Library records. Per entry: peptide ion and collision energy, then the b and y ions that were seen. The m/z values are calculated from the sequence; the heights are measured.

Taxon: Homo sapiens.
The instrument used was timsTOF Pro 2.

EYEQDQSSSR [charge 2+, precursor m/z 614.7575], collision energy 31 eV
293.113 (50) "b2"
436.215 (17) "y4"
679.301 (67) "y6"
807.359 (100) "y7"
936.402 (38) "y8"

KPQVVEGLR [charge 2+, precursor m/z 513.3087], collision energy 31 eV
288.203 (62) "y2"
345.224 (77) "y3"
474.267 (40) "y4"
552.350 (17) "b5"
573.336 (67) "y5"
672.404 (100) "y6"
738.414 (75) "b7"
800.462 (65) "y7"
897.515 (57) "y8"

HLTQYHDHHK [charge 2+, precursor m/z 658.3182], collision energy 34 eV
251.150 (88) "b2"
284.172 (92) "y2"
352.198 (92) "b3"
421.231 (92) "y3"
480.257 (22) "b4"
536.258 (69) "y4"
643.320 (82) "b5"
673.316 (45) "y5"
780.379 (55) "b6"
836.380 (100) "y6"
895.406 (22) "b7"
1032.465 (20) "b8"
1178.570 (20) "y9"

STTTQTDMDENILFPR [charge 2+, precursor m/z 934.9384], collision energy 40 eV
272.172 (100) "y2"
290.135 (72) "b3"
419.240 (98) "y3"
519.241 (51) "b5"
532.324 (72) "y4"
620.289 (65) "b6"
735.316 (93) "b7"
866.356 (51) "b8"
1249.588 (42) "y10"

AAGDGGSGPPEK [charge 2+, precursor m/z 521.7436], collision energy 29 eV
470.261 (26) "y4"
527.282 (61) "y5"
573.226 (66) "b8"
614.314 (68) "y6"
671.336 (84) "y7"
728.357 (84) "y8"
843.384 (100) "y9"